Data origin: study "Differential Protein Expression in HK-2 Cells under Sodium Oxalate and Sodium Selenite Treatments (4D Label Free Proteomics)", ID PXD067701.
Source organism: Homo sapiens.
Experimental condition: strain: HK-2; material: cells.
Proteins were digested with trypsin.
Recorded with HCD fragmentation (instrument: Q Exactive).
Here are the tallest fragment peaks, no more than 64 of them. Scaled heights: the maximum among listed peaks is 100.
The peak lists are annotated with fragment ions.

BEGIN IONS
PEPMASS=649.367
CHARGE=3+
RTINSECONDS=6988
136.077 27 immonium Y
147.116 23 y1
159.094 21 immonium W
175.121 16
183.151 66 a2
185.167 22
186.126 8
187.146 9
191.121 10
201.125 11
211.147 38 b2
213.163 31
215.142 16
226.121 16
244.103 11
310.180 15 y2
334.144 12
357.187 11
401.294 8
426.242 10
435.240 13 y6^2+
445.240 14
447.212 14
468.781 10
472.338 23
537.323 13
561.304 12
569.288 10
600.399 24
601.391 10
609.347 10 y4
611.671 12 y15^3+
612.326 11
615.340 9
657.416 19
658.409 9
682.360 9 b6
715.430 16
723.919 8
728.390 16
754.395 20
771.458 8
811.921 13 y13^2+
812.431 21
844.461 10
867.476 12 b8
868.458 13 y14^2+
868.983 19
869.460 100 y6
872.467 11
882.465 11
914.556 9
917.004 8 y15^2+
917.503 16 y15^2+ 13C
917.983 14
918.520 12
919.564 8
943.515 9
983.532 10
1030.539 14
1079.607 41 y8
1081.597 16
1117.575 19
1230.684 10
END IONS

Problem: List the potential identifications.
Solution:
1. LPLGWDGKPIPYWLYK - 99%